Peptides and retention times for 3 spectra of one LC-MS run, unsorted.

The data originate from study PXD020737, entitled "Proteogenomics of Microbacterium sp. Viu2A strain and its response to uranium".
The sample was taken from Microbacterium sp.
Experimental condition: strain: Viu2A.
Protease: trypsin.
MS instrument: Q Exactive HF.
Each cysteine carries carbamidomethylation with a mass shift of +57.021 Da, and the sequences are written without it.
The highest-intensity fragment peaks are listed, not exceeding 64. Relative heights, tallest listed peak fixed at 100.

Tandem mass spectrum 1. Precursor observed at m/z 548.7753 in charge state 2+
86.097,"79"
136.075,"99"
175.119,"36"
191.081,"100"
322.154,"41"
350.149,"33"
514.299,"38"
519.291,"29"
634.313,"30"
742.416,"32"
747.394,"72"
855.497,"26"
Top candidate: YWIDVSGTR, 99%
Interpreted peaks:
86.10 imm. L/I
136.08 imm. Y
175.12 y1
322.15 a2
350.15 b2
519.29 y5
634.31 y6
747.39 y7
Retention time: 70.6 min

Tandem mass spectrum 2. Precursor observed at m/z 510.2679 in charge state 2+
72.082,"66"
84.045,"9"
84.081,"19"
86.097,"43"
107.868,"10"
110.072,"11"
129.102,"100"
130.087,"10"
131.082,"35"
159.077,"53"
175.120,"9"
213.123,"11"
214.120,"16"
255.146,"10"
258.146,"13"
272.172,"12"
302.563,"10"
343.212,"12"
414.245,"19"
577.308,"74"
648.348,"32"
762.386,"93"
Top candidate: SAVNAYAAPR, 99%
Interpreted peaks:
72.08 imm. V
131.08 a2
159.08 b2
175.12 y1
214.12 int. VN
255.15 y2-17
258.15 b3
272.17 y2
343.21 y3
414.25 y4
577.31 y5
648.35 y6
762.39 y7
Retention time: 27.3 min

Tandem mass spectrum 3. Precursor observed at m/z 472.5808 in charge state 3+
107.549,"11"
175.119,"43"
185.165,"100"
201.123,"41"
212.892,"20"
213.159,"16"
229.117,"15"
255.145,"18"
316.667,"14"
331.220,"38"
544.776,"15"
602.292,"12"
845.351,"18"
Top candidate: IVDLLDDWDRR, 99%
Interpreted peaks:
175.12 y1
185.17 a2
201.12 int. DL-28
213.16 b2
229.12 int. DL
316.67 y4(2+)
331.22 y2
544.78 y8(2+)
602.29 y9(2+)
845.35 y6-17
Retention time: 89.4 min